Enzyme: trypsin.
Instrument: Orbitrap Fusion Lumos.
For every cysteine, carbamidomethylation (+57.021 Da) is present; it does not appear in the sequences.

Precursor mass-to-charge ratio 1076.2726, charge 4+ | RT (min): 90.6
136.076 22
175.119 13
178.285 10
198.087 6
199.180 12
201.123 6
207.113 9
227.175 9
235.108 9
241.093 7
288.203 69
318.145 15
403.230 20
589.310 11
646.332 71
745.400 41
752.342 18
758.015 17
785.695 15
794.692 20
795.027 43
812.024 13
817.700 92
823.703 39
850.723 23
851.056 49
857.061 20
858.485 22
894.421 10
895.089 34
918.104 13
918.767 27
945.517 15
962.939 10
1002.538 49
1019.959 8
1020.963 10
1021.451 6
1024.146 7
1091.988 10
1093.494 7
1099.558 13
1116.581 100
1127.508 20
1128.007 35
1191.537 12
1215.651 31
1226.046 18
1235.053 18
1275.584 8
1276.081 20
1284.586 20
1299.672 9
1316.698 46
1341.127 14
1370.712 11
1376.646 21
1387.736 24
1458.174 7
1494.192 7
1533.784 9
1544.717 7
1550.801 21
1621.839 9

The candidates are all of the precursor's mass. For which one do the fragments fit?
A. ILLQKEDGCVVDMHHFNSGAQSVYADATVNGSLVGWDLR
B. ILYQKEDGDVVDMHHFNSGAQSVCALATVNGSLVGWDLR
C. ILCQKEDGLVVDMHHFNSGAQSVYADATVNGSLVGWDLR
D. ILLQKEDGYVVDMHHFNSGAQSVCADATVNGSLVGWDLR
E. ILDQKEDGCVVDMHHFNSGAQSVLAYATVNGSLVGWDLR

Answer: E (ILDQKEDGCVVDMHHFNSGAQSVLAYATVNGSLVGWDLR).

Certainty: secure
Explained peaks: y1 (175.12), y2 (288.20), y3 (403.23), y4 (589.31), y5 (646.33), y6 (745.40), y7 (858.49), y8 (945.52), y9 (1002.54), y10 (1116.58), y11 (1215.65), y12 (1316.70), y13 (1387.74), y14 (1550.80), y15 (1621.84), b2 (227.18), b13++ (752.34), b16++ (962.94), b17++ (1019.96), b19++ (1091.99), b20++ (1127.51), b21++ (1191.54), b21+++ (794.69), b22++ (1235.05), b22+++ (823.70), b23++ (1284.59), b24++ (1341.13), b24+++ (894.42), b25++ (1376.65), b25+++ (918.10), b26++ (1458.17), y10-NH3 (1099.56), y12-NH3 (1299.67), y13-NH3 (1370.71), y14-NH3 (1533.78), b22-H2O++ (1226.05), b23-H2O++ (1275.58), b23-NH3++ (1276.08), a2 (199.18), int. TV (201.12), int. AY-CO (207.11), int. AY (235.11), immonium Y (136.08), b21+++ M+1 (795.03), b20++ M+1 (1128.01)